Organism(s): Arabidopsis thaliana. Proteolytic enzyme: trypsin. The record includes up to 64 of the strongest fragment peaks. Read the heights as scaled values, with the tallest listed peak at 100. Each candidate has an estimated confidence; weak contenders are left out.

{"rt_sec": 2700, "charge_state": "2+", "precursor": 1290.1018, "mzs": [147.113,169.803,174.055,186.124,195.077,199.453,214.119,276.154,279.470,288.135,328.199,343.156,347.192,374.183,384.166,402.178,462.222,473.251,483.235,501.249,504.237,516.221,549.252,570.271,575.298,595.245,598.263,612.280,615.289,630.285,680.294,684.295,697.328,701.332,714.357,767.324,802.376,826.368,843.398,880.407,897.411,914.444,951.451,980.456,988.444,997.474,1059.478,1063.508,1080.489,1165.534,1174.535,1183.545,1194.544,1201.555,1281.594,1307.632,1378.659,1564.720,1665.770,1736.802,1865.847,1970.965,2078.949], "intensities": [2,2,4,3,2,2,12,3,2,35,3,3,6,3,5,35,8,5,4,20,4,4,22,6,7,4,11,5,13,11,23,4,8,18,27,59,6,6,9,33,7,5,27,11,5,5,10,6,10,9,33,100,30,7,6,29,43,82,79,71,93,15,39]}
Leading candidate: VNPW(kyn)NVEATGEALNEALSMSDAEK - 90%
Mods: oxidation to kynurenine on W4; Theoretical neutral mass: 2578.1857 Da; Precursor mass error: +1.3 ppm; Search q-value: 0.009; Protein: Probable alpha,alpha-trehalose-phosphate synthase [UDP-forming] 7 (TPS7, Q9LMI0); Position in protein: 488-511; Protein's organism: Arabidopsis thaliana; Observed mass: 2578.189 Da; Order not fixed by the main ion series: V1-N2, P3-W4, G10-E11
Peak identities: y1 147.11, a2 186.12, b2 214.12, y2 276.15, internal PW(kyn) 288.14, y3 347.19, internal NPW(kyn) 402.18, y4 462.22, a4 473.25, b4-18 483.24, b4 501.25, internal NPW(kyn)N 516.22, y5 549.25, b5-17 598.26, b5 615.29, internal PW(kyn)NVE 630.29, y6 680.29, b6-17 697.33, internal PW(kyn)NVEA 701.33, b6 714.36, y7 767.32, b7-17 826.37, b7 843.40, y8 880.41, b8-17 897.41, b8 914.44, y9 951.45, b9-18 997.47, y10 1080.49, y22-18(2+) 1174.54, y22(2+) 1183.55, y11 1194.54, b11 1201.56, prec-17(2+) 1281.59, y12 1307.63, y13 1378.66, y15 1564.72, y16 1665.77, y17 1736.80, y18 1865.85, y20 2078.95